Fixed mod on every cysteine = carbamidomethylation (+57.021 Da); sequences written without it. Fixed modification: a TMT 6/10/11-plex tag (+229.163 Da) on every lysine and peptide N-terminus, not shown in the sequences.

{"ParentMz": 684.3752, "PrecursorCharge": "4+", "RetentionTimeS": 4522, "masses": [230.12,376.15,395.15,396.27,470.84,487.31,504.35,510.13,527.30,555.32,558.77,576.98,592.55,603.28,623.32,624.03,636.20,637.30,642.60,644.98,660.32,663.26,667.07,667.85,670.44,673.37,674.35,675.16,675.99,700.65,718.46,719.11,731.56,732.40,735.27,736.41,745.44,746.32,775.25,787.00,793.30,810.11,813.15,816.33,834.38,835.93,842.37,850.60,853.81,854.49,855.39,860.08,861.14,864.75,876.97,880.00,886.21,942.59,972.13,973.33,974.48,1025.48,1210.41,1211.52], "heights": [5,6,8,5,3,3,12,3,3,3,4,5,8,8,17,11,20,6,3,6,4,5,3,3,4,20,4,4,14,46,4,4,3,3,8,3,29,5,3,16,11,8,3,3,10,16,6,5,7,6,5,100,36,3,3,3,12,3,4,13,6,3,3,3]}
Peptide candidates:
1. FSGDVVLAARDEERGQTAVQK (prob. 0.99)
PTMs: only the fixed ones
Chemical formula: C112[13C]8H198N32[15N]2O38
Theoretical neutral mass: 2733.4815 Da
Mass error: -3.6 ppm
Explained intensity: 34%
Bond coverage: 8 of 20
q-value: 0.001
Taxon: Mus musculus
Precursor neutral mass: 2733.472 Da
Residues the ladder does not order: F1-D4, L7-E13, G15-A18
Ions assigned: y1 at 376.15 | y2 at 504.35 | y8 2+ at 558.77 | b14 3+ at 592.55 | y3 at 603.28 | b10 2+ or y9 2+ at 623.32 | b4 at 636.20 | b4 M+1 at 637.30 | y17 3+ at 700.65 | b5 at 735.27 | b5 M+1 at 736.41 | y11 2+ or b12 2+ at 745.44 | y20 3+ or b20 3+ at 787.00 | b13 2+ at 810.11 | b6-H2O at 816.33 | b6 at 834.38

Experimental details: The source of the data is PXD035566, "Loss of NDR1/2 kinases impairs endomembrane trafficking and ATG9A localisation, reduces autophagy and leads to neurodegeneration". Taxon: Mus musculus. Experimental condition: strain: C57BL/6J background; material: hippocampus; time: postnatal day 20; extract: total proteome (phospho-enrichment flow-through), high-pH reversed-phase fraction; tmt mix: 5 control and 5 Ndr1/2 double knockout hippocampi; fraction: high-pH fraction 4. Cleavage enzyme: trypsin. These are CID spectra acquired on Orbitrap Eclipse. Expect fragment mass errors of up to 0.5 m/z.